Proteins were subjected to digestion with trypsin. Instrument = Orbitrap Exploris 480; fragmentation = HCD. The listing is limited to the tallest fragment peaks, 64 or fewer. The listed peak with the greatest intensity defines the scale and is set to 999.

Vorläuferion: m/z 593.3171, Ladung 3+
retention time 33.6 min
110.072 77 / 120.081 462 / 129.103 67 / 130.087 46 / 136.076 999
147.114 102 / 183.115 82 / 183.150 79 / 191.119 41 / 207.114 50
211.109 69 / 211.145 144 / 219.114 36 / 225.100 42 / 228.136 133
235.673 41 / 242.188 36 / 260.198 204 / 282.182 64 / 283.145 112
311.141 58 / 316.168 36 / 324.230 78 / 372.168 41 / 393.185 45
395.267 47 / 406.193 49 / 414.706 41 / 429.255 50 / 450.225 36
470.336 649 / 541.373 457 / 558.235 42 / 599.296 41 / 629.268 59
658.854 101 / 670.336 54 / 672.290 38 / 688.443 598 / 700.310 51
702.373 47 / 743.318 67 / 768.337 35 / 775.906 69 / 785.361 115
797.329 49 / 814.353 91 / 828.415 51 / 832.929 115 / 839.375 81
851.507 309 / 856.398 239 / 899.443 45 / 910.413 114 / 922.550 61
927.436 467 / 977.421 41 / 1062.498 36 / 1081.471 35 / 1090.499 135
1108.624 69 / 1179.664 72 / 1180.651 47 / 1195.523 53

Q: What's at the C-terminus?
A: Lysine [K].

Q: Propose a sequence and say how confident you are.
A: LNFSHADAAYFAPIIK
Reliability: 0.99

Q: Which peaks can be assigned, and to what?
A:
136.076	immonium Y
470.336	y4
688.443	y6
927.436	b9
120.081	immonium F
541.373	y5
851.507	y7
856.398	b8
260.198	y2
211.145	int. PI
1090.499	b10
228.136	b2
785.361	b7
832.929	y15++
910.413	b9-NH3
283.145	int. YF-CO
147.114	y1
658.854	y12++
839.375	b8-NH3
183.150	int. PI-CO
324.230	int. PII
110.072	immonium H
775.906	y14++
211.109	b2-NH3
129.103	y1-H2O
282.182	int. API
922.550	y8
311.141	int. YF
670.336	b6
429.255	int. FAPI
702.373	y13++
395.267	int. APII
130.087	y1-NH3
899.443	a9
393.185	b7++
225.100	int. SH
235.673	y4++
372.168	int. FSH
599.296	b5
191.119	int. FA-CO
219.114	int. FA
242.188	y2-H2O
316.168	int. FAP
768.337	b7-NH3

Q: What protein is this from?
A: Pyruvate kinase (pyk, A0A4V0YR92, Solidesulfovibrio carbinolicus), residues 32 to 47.

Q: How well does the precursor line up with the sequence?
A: Error in ppm: +5.4 (calculated m/z 593.3139).

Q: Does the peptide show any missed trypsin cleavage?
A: No missed cleavages.